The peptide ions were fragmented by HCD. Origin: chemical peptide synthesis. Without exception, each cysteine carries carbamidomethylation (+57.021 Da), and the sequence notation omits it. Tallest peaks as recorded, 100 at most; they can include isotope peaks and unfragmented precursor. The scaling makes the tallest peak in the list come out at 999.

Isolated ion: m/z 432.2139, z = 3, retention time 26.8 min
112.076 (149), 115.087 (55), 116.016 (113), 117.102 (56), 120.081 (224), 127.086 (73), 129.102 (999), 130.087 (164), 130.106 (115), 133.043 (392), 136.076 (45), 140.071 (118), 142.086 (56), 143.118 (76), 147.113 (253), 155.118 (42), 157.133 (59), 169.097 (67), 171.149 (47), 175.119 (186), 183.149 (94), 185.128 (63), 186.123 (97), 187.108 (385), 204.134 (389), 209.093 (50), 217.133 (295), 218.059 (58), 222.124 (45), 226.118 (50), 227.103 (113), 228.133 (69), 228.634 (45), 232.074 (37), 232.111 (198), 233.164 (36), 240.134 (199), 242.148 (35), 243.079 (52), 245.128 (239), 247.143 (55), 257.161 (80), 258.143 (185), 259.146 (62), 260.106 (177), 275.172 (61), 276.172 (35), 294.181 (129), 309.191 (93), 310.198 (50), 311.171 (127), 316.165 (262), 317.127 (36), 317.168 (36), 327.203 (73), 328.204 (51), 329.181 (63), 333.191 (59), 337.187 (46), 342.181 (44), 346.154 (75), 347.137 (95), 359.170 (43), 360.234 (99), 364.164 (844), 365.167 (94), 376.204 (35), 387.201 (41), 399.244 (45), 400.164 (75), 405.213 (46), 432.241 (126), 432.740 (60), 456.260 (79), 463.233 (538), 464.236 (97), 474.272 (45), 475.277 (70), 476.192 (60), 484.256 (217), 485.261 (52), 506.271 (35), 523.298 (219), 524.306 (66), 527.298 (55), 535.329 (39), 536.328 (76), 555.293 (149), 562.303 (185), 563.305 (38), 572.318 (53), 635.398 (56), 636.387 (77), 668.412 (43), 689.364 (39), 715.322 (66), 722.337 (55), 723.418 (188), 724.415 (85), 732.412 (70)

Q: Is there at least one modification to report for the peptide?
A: Nope.

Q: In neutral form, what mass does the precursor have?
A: Neutral mass = 3 × (m/z − 1.00728) = 1293.620 Da.

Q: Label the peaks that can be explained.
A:
ion	m/z
y1 +K	147.113
y2 +G	204.134
y3 +C	364.164
y4 +V	463.233
y5 +V	562.303
y6 +C	722.337
b2 +EK	258.143
y1-18	129.102
y1-17	130.087
y2-18	186.123
y2-17	187.108
y3-18	346.154
y3-17	347.137
b2-18	240.134
b3-18	337.187
b3-18(2+)	169.097
b4-18	484.256
b5-18	555.293
b6-18	715.322
a3	327.203
int. PFA	316.165
int. VCG	317.127
Imm-F	120.081
Imm-C(cam)	133.043
y1-18 isotope	130.106
b2 isotope	259.146
int. PFA isotope	317.168
y3 isotope	365.167
y4 isotope	464.236
b4-18 isotope	485.261
y5 isotope	563.305

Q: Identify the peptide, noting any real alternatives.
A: EKPFACVVCGK (confidence 0.99)

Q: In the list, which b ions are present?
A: b2.

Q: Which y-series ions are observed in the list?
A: y1, y2, y3, y4, y5 and y6.

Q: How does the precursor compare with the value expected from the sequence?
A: Calculated m/z 432.2143 implies an error of -0.8 ppm.

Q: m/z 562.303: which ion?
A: That's y5 at m/z 562.303, in other words the last 5 residues (VVCGK), charge 1+.